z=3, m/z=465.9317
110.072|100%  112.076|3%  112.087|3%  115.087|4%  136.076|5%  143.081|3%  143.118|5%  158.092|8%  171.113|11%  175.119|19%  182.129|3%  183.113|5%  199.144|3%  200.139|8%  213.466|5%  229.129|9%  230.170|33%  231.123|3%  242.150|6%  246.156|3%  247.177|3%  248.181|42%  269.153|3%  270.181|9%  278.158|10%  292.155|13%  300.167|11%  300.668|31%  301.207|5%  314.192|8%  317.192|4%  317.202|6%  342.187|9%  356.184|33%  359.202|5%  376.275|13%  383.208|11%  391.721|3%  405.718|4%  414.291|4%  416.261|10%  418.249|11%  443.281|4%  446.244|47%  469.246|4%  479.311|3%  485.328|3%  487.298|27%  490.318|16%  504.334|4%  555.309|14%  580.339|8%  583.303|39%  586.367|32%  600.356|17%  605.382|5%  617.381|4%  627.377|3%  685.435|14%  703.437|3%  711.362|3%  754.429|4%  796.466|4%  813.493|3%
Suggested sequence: [TMT6plex]-SEHQVVAVAAR
Match probability: 99%
Elemental formula: C57[13C]4H103N18[15N]O18; Monoisotopic mass: 1394.7833 Da; Matched intensity: 66%; Backbone bonds with an ion: 10 of 10; Source protein: Trans-1,2-dihydrobenzene-1,2-diol dehydrogenase (DHDH, A0A5F5PQ51); Species: Equus caballus; Order not shown by the fragments: none
Ion assignments: 110.072 = Imm-H, 112.087 = Imm-R-NH3, 115.087 = internal-AA-CO, 143.081 = internal-AA, 143.118 = internal-VA-CO, 158.092 = y1-NH3, 171.113 = internal-VA, 175.119 = y1, 199.144 = internal-VV, 229.129 = y2-NH3, 230.170 = cleaved tag, 242.150 = internal-AVA, 246.156 = y2, 270.181 = internal-VVA, 292.155 = b3 2+, 300.167 = y3-NH3, 317.192 = y3, 317.202 = b1, 356.184 = b4 2+, 405.718 = b5 2+, 416.261 = y4, 418.249 = a2, 446.244 = b2, 487.298 = y5, 555.309 = a3, 583.303 = b3, 586.367 = y6, 685.435 = y7, 711.362 = b4, 796.466 = y8-NH3, 813.493 = y8

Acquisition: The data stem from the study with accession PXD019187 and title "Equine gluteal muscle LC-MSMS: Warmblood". Sample from Equus caballus. Experimental condition: strain: Warmblood; material: gluteus medius muscle; mixed groups: myofibrillar myopathy and control horses in one TMT10 set; extract: RIPA buffer protein extract, tryptic peptides. Cleaved with trypsin. The spectra were recorded on Q Exactive HF.